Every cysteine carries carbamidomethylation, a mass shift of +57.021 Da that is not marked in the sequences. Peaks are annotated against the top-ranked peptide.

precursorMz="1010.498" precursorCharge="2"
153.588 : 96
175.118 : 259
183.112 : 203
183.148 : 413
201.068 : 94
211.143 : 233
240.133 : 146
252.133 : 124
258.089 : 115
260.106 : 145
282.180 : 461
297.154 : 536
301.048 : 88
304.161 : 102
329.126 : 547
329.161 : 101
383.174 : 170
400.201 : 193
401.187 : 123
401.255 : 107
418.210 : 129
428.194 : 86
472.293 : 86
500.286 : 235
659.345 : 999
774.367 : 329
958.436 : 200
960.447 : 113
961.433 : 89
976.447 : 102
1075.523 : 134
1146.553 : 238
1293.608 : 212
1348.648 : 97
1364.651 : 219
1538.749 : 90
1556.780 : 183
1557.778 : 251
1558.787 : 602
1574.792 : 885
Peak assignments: 175.118 [y_1] | 304.161 [y_2] | 659.345 [y_6] | 774.367 [y_7] | 976.447 [y_8] | 1075.523 [y_9] | 1146.553 [y_10] | 1293.608 [y_11] | 1364.651 [y_12] | 1574.792 [y_14] | 260.106 [b_3] | 958.436 [y_8-H2O] | 1556.780 [y_14-H2O] | 1557.778 [y_14-NH3] | 329.126 [b_4-H2O] | 428.194 [b_5-H2O] | 183.148 [PI-CO internal] | 211.143 [PI internal] | 282.180 [PIA internal] | 500.286 [PIAFA internal]
Best candidate: AGMSVPIAFAVW[Oxidation]DGANIER
Assignment confidence: 0.99
Not ruled out: none found
Modified residues: oxidation on W12 | Elemental formula: C90H138N24O27S | Calculated monoisotopic mass: 2018.9884 Da | Intensity explained: 65% | Bonds covered: 11 of 18 | Protein match: Putative Nitrite oxidoreductase, membrane subunit (NITMOv2_3624, A0A0K2GGE5) | Taxon: Nitrospira moscoviensis | Stretches of unproven order: A1-M3, S4-V5, P6-I7, G14-I17

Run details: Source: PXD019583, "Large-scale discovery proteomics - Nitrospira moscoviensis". The origin of the sample is Nitrospira moscoviensis. Protease used: trypsin. Measured on Q Exactive.